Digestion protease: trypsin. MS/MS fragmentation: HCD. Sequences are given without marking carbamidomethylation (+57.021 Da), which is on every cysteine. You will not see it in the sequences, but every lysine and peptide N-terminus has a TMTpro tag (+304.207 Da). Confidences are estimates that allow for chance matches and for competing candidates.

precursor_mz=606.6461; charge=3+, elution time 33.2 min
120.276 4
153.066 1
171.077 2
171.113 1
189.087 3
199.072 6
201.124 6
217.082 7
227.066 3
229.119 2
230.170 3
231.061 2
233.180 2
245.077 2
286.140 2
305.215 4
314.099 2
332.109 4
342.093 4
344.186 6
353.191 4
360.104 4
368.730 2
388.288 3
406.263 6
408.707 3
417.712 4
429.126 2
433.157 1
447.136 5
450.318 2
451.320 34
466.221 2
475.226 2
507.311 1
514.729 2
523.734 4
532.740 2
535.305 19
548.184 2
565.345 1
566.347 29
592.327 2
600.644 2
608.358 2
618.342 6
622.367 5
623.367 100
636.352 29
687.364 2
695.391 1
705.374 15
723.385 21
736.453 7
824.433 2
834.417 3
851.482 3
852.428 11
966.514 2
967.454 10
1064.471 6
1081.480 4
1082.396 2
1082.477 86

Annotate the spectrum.
y1 = 451.320 | y2 = 566.347 | y3 = 623.367 | y4 = 736.453 | y4++ = 368.730 | y5 = 851.482 | y6 = 966.514 | b1 = 406.263 | b2 = 535.305 | b3 = 636.352 | b4 = 723.385 | b5 = 852.428 | b6 = 967.454 | b7 = 1082.477 | b3-H2O = 618.342 | b4-H2O = 705.374 | b5-H2O = 834.417 | b7-H2O = 1064.471 | a2 = 507.311 | a3 = 608.358 | a4 = 695.391 | a5 = 824.433 | prec-H2O+++ = 600.644 | internal TS-H2O = 171.077 | internal LG = 171.113 | internal TS = 189.087 | internal SE-H2O = 199.072 | internal DL-CO = 201.124 | internal SE = 217.082 | internal ED-H2O = 227.066 | internal DL = 229.119 | internal DD = 231.061 | internal ED = 245.077 | internal DLG = 286.140 | internal SED-H2O = 314.099 | internal SED = 332.109 | internal EDD-H2O = 342.093 | internal EDD = 360.104 | internal TSED = 433.157 | internal SEDD = 447.136 | tag ion = 305.215

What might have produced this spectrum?
TETSEDDLGDK
Confidence: very strong, 99%
Runners-up: none in contention

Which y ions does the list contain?
y1, y2, y3, y4, y5 and y6.

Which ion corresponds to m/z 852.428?
m/z 852.428, ion b5, the first 5 residues (TETSE), charge 1+.

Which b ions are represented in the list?
b1, b2, b3, b4, b5, b6 and b7.